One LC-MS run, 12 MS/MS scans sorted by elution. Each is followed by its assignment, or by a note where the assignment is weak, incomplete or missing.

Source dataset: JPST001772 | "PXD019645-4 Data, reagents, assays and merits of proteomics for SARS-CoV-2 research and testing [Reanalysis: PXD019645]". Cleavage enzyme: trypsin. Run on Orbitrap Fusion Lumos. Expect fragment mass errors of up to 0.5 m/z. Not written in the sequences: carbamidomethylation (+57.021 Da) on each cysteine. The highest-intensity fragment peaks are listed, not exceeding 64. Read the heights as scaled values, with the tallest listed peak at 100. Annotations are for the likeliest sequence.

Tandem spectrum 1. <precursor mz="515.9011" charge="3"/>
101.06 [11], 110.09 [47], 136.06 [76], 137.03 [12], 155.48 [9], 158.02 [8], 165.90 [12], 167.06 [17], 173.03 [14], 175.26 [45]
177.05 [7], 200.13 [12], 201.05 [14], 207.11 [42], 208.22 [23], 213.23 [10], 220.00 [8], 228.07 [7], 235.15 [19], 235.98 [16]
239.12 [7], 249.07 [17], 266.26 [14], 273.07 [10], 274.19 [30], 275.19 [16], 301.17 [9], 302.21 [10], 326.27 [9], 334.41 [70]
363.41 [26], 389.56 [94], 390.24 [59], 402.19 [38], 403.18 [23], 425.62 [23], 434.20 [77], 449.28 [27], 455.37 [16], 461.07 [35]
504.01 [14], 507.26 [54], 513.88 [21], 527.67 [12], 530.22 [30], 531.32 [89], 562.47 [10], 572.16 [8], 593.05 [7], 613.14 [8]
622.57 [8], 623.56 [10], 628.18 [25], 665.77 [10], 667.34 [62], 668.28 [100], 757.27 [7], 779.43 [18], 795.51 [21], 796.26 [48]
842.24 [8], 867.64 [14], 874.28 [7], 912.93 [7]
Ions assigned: -
Peptide: not identified

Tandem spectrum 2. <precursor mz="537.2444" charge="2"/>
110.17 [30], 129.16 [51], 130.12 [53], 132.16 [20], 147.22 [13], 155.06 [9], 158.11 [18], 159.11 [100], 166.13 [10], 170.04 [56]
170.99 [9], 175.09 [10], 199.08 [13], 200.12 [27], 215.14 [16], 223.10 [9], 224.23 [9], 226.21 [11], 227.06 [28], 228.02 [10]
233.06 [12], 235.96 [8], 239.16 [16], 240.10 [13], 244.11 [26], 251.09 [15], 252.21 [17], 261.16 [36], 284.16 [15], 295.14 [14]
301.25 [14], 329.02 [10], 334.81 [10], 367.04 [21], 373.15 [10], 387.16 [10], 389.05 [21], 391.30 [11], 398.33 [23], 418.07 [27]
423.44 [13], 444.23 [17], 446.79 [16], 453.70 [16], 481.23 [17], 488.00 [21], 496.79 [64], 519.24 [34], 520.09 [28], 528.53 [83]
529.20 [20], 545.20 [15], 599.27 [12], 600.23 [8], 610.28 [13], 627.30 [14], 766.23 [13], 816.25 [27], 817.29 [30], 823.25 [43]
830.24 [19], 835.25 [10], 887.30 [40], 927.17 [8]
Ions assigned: 110.17: imm. H; 129.16: y1-H2O; 130.12: y1-NH3; 147.22: y1; 226.21: b2-H2O; 244.11: b2; 261.16: y2; 301.25: b3; 387.16: y6²⁺; 398.33: y3; 444.23: y8²⁺; 528.53: p-H2O²⁺; 529.20: b5; 545.20: y4; 830.24: y7; 887.30: y8; 927.17: b8
Peptide: WGGVEM[Oxidation]HNK (confidence 99%)
Matched intensity: 33%

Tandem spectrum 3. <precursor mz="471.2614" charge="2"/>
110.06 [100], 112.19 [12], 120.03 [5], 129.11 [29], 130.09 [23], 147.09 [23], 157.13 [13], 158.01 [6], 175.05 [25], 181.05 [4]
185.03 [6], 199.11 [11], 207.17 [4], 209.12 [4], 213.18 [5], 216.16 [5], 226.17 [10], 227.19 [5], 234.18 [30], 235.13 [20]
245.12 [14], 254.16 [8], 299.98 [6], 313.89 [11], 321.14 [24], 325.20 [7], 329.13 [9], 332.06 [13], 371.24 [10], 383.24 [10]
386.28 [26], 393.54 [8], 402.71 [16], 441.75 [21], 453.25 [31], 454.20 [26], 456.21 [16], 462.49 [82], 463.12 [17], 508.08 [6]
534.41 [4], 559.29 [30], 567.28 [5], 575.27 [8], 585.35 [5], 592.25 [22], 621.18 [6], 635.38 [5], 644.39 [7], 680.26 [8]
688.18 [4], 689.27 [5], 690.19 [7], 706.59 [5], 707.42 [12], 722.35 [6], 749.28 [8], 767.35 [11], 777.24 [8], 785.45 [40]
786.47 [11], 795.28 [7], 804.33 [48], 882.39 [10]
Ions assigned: 129.11: a1; 157.13: y1-H2O; 175.05: y1; 226.17: a2; 245.12: y2-NH3; 254.16: b2; 383.24: b3; 462.49: p-H2O²⁺; 559.29: y5; 567.28: b5; 680.26: b6; 749.28: b7-H2O; 767.35: b7; 785.45: y7; 786.47: y7 isotope
Peptide: RPEPSLSR (confidence 99%)
Matched intensity: 31%

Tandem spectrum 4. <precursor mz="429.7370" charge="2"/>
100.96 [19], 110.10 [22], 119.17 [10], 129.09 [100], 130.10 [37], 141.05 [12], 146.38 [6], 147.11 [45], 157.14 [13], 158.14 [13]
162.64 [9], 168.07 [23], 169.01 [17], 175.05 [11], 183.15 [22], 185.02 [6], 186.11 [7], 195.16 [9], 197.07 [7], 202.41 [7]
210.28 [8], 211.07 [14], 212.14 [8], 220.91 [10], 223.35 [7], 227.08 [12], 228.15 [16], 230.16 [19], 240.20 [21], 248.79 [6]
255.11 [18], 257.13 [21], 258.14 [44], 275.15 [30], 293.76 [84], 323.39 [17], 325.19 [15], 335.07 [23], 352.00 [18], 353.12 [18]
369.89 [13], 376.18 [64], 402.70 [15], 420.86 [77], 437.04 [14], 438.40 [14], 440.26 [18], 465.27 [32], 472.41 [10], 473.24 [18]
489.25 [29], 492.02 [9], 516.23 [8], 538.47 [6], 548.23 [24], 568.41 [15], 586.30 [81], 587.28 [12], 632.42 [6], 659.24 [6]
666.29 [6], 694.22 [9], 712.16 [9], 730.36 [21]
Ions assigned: 100.96: a1; 129.09: y1-H2O; 147.11: y1; 158.14: a2; 168.07: b2-H2O; 186.11: b2; 255.11: b3-H2O; 257.13: y2-H2O; 258.14: y2-NH3; 275.15: y2; 293.76: y5²⁺; 376.18: y3; 420.86: p-H2O²⁺; 465.27: b5-H2O; 489.25: y4; 586.30: y5; 587.28: y5 isotope; 694.22: b7-H2O; 730.36: y7
Peptide: QGSPLTQK (confidence 98%)
Matched intensity: 55%

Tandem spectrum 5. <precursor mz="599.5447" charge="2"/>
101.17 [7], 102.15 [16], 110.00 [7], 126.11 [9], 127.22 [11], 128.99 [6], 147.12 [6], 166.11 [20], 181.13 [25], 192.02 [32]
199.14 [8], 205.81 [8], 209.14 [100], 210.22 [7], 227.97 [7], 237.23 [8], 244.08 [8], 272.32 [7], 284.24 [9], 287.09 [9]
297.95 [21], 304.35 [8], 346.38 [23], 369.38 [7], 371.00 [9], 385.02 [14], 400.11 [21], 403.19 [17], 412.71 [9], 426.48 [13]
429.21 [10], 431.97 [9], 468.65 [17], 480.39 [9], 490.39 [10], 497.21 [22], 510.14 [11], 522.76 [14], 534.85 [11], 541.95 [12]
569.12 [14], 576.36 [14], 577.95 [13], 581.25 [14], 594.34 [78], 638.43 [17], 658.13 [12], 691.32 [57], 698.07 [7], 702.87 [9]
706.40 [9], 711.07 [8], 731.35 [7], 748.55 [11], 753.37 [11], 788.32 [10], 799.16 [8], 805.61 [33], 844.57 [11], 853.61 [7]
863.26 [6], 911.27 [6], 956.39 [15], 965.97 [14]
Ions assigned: -
Peptide: unknown

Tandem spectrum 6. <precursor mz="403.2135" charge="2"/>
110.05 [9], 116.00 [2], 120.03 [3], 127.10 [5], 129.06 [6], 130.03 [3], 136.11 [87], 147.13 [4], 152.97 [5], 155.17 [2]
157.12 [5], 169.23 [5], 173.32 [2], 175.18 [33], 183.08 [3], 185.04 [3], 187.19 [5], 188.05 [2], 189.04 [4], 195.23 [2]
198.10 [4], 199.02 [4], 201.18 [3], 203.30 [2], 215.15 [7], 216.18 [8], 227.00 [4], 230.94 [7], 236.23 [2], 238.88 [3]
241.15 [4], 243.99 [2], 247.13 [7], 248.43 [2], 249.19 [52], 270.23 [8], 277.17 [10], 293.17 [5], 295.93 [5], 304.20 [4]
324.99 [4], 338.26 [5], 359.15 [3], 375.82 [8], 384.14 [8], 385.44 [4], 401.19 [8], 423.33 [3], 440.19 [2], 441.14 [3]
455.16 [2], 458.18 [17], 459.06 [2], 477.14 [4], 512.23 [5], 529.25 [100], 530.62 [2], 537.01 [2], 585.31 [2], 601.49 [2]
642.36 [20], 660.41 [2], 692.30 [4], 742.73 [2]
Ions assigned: 157.12: y1-H2O; 175.18: y1; 249.19: a2; 277.17: b2; 304.20: y2; 384.14: y3-NH3; 401.19: y3; 440.19: y4-H2O; 458.18: y4; 459.06: y4 isotope; 512.23: y5-NH3; 529.25: y5; 642.36: y6
Peptide: YLAGPER (confidence 99%)
Matched intensity: 49%

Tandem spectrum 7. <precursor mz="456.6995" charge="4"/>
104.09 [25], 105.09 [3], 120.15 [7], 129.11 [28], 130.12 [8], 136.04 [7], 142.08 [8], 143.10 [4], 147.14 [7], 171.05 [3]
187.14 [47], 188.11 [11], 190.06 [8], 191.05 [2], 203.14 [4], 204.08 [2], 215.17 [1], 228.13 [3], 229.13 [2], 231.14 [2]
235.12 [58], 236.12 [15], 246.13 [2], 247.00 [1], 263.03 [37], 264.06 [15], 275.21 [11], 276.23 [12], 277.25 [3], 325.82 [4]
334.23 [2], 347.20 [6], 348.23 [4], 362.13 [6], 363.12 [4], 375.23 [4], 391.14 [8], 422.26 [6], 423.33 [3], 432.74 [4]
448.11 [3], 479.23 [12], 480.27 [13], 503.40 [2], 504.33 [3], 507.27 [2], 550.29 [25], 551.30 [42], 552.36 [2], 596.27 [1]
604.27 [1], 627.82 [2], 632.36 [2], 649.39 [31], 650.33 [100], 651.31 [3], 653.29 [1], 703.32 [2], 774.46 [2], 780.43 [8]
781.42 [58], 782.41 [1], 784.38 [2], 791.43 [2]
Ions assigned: -
Peptide: unknown

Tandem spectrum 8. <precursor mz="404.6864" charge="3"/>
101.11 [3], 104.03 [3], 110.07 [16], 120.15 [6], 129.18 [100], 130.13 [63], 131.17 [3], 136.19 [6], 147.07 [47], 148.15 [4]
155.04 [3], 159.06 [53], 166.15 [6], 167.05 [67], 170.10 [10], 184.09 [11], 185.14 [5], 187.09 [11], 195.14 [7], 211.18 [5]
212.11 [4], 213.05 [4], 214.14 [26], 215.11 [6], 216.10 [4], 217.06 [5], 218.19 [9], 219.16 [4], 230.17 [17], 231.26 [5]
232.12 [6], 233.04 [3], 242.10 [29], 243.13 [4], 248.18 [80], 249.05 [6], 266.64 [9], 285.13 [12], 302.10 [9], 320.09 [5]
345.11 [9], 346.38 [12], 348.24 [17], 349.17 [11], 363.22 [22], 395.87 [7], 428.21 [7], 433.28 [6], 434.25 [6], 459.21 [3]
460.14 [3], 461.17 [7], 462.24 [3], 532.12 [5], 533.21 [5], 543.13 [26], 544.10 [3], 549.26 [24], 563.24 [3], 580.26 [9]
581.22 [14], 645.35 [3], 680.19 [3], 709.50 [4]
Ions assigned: -
Peptide: unknown

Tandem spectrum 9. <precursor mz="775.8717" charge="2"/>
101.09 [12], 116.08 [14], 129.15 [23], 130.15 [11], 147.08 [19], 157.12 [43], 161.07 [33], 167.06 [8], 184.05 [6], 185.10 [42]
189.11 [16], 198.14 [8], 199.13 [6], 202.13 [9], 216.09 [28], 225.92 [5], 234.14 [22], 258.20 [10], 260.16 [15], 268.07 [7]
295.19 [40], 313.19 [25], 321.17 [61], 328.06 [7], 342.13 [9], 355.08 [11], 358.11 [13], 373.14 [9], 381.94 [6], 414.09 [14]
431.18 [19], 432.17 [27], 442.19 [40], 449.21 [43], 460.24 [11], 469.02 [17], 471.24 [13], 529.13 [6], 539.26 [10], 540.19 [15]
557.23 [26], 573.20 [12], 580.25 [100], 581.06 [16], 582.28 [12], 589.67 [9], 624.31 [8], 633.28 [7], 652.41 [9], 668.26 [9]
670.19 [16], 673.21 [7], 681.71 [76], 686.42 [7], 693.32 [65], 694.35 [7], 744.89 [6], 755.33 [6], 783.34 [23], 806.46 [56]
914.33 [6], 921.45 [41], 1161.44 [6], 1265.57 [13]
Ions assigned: 129.15: y1-H2O; 147.08: y1; 161.07: a2; 189.11: b2; 216.09: y2-H2O; 234.14: y2; 258.20: a3; 268.07: b3-H2O; 321.17: y3; 355.08: b4-H2O; 373.14: b4; 431.18: y4-H2O; 432.17: y4-NH3; 449.21: y4; 580.25: y5; 581.06: y5 isotope; 624.31: y11-H2O²⁺; 633.28: y11²⁺; 681.71: y12²⁺; 693.32: y6; 694.35: y6 isotope; 806.46: y7; 921.45: y8; 1161.44: y10-NH3; 1265.57: y11
Peptide: TSPSQEDLLMQSSK (confidence 99%)
Matched intensity: 57%

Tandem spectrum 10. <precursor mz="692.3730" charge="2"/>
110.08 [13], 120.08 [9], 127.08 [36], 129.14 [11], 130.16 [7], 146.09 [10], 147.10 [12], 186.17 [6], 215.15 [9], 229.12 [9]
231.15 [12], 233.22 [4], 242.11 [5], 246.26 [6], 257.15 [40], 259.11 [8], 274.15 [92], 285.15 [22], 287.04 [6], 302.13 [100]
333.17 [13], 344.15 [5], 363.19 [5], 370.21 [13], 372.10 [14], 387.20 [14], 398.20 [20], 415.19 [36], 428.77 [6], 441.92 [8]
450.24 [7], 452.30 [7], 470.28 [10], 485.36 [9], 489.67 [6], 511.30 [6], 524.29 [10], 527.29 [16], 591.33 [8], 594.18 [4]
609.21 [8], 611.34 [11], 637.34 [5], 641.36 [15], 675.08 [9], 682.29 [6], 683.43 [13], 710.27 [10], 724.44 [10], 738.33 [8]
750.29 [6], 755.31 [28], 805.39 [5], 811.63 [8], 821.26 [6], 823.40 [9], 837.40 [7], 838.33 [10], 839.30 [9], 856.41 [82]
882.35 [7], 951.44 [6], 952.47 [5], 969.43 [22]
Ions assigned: -
Peptide: not identified

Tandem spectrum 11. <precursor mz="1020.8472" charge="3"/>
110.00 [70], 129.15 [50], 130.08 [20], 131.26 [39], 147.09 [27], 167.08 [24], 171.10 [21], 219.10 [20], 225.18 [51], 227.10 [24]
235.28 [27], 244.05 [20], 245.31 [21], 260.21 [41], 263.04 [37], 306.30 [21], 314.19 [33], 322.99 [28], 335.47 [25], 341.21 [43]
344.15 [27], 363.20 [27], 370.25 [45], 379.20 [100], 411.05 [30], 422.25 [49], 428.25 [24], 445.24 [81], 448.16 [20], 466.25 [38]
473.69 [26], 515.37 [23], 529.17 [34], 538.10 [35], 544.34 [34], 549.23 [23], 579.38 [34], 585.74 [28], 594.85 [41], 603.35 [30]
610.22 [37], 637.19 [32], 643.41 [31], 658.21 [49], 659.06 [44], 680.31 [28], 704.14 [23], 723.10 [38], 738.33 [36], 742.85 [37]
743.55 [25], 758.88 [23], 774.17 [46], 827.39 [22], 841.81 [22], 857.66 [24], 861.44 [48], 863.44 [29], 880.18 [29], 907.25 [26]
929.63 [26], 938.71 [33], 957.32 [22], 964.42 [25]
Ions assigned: -
Peptide: no reliable match

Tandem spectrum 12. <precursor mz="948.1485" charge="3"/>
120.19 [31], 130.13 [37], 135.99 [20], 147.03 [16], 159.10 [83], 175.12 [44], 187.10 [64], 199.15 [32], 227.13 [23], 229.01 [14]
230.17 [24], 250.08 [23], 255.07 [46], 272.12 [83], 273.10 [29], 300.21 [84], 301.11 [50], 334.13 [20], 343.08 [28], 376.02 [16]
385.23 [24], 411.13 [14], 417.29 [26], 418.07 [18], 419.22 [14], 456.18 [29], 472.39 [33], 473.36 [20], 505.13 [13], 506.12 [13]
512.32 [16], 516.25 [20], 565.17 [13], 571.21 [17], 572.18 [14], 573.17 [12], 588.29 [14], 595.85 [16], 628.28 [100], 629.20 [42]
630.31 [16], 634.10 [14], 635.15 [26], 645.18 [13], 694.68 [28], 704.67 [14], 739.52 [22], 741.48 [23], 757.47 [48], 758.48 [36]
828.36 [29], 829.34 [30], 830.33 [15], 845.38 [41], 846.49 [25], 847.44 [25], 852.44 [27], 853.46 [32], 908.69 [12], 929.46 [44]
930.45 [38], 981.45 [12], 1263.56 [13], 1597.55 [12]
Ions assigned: 135.99: imm. Y; 147.03: a2; 159.10: imm. W; 175.12: y1; 272.12: y2; 385.23: y3; 472.39: y4; 571.21: y5; 628.28: y6; 629.20: y6 isotope; 739.52: b7 or y7-H2O; 757.47: y7; 828.36: y8; 852.44: b8; 929.46: y9
Peptide: SSLLNSHLQWLLDNYETAEGVSLPR (confidence 90%)
Matched intensity: 35%